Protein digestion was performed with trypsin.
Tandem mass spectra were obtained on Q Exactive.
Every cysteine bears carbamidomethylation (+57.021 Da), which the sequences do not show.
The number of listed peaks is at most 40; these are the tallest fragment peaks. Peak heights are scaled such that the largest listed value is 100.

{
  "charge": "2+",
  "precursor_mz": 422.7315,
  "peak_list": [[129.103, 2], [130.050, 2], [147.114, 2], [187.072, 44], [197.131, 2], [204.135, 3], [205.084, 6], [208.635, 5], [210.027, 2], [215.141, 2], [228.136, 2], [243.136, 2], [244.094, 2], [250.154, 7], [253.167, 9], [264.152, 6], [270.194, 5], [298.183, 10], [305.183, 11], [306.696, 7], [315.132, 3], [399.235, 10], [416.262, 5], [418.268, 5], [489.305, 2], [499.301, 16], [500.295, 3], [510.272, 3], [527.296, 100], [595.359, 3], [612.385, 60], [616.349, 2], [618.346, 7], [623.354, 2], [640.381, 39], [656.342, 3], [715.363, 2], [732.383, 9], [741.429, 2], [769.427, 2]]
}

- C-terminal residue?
  Glycine, G.

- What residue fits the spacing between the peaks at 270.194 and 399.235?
  A gap of 129.041 fits glutamate (E), residue mass 129.043.

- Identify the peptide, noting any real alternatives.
    LREQIEG, 99%

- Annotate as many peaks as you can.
  y2 205.084 | b2 270.194 | b3 399.235 | b4 527.296 | b4++ 264.152 | b5 640.381 | b6 769.427 | y2-H2O 187.072 | b2-NH3 253.167 | b4-NH3 510.272 | b5-NH3 623.354 | a4 499.301 | a5 612.385 | a6 741.429 | internal-IE-CO 215.141 | internal-IE 243.136

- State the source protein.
  Large ribosomal subunit protein eL43y (RPL37AC, Q8RXU5), residues 86 to 92.